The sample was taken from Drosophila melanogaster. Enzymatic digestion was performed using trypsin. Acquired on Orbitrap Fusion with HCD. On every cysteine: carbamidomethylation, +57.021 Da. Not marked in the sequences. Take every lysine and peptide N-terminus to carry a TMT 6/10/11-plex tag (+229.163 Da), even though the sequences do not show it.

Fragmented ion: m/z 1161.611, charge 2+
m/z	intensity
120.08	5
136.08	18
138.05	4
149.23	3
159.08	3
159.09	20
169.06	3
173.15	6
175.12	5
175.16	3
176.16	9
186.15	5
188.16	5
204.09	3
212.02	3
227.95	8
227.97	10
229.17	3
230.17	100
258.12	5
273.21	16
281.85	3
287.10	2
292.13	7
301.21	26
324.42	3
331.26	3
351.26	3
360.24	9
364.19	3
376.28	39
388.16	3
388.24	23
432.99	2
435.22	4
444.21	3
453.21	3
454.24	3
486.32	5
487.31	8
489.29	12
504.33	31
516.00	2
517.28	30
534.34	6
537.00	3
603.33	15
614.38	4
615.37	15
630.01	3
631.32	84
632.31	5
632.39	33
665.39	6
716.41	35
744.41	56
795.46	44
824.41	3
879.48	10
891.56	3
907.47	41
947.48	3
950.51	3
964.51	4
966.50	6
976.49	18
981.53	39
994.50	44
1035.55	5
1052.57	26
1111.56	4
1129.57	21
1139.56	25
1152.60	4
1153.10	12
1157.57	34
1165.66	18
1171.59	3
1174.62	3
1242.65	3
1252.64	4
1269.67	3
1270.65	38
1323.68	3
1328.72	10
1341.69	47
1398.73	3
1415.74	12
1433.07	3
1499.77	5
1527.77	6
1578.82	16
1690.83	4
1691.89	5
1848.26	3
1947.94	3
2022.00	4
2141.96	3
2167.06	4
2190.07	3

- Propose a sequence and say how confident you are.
  ASENIYSYLAWYQQK 0.99

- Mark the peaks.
  imm Y at 136.08, imm W at 159.09, tag ion at 230.17, int. AW at 258.12, a1 at 273.21, int. YQ at 292.13, b1 at 301.21, a2 at 360.24, int. IYS at 364.19, y1 at 376.28, b2 at 388.24, int. SYLA at 435.22, int. SENI at 444.21, y2-H2O at 486.32, y2-NH3 at 487.31, a3 at 489.29, y2 at 504.33, b3 at 517.28, a4 at 603.33, y3-H2O at 614.38, y3-NH3 at 615.37, b4 at 631.32, y3 at 632.39, a5 at 716.41, b5 at 744.41, y4 at 795.46, a6 at 879.48, b6 at 907.47, y5-NH3 at 964.51, a7 at 966.50, b7-H2O at 976.49, y5 at 981.53, b7 at 994.50, y6-NH3 at 1035.55, y6 at 1052.57, a8 at 1129.57, b8-H2O at 1139.56, p-H2O(2+) at 1152.60, p-NH3(2+) at 1153.10, b8 at 1157.57, y7 at 1165.66, a9 at 1242.65, b9-H2O at 1252.64, b9 at 1270.65, b10-H2O at 1323.68, y8 at 1328.72, b10 at 1341.69, y9-NH3 at 1398.73, y9 at 1415.74, a11 at 1499.77, b11 at 1527.77, y10 at 1578.82, b12 at 1690.83, y11 at 1691.89, y14 at 2022.00

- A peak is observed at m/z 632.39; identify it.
  m/z 632.39 is labelled y3, which refers to the last 3 residues (QQK), charge 1+.